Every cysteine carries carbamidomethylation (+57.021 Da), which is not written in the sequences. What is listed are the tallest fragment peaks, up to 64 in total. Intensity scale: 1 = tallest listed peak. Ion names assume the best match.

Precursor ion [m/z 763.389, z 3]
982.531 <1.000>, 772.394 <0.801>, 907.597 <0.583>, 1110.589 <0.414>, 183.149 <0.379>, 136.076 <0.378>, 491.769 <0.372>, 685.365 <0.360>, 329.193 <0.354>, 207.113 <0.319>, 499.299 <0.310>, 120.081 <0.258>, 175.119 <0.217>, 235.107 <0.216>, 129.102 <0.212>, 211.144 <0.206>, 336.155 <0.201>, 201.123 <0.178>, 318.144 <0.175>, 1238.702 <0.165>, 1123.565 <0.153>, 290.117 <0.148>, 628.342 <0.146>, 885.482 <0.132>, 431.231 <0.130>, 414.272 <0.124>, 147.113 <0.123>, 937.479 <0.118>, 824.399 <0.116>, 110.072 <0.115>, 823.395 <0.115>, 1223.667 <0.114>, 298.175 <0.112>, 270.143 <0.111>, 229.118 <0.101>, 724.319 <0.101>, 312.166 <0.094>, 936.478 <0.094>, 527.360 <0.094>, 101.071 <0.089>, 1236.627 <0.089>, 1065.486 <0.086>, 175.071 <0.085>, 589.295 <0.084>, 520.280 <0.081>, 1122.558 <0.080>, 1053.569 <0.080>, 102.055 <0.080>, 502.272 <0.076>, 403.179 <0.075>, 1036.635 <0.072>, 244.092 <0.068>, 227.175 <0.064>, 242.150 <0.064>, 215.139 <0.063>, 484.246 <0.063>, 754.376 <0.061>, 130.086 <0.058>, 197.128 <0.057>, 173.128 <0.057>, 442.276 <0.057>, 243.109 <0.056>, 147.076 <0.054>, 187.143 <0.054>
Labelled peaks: 101.071: imm. Q, 102.055: imm. E, 120.081: imm. F, 147.076: int(SS-CO), 173.128: int(IS-CO), 175.071: int(SS), 175.119: y1, 183.149: int(PI-CO), 187.143: int(TL-CO), 197.128: int(TL-H2O), 201.123: int(IS), 207.113: a2, 211.144: int(PI), 215.139: int(TL), 235.107: b2, 242.150: int(QL), 243.109: int(NQ), 244.092: int(EN), 298.175: int(PIS), 312.166: y3-NH3, 318.144: b3-H2O, 329.193: y3, 336.155: b3, 431.231: b4-H2O, 442.276: y4, 491.769: y10(2+), 499.299: y5, 520.280: b5, 589.295: b6-H2O, 628.342: y6, 685.365: y7, 772.394: y8, 885.482: y9, 982.531: y10, 1053.569: y11, 1065.486: b10, 1110.589: y12, 1223.667: y13
Call: SFTLASSENQLGAPISGEGLPGR
Certainty: 99%
Theoretical neutral mass: 2287.1444 Da
Explained intensity: 69%
From protein: Chitinase-3-like protein 1 (Chi3l1, Q61362)
Organism: Mus musculus
Measured neutral mass: 2287.145 Da
Residues whose order the peaks leave open: S1-F2, L4-A5, S6-Q10, P21-G22

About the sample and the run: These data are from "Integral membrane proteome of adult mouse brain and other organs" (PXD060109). In terms of species, the sample is from Mus musculus. Conditions of this sample: genotype: wild type; material: lung; extract: integral membrane fraction (carbonate-extracted); time: adult. Proteins were subjected to digestion with trypsin.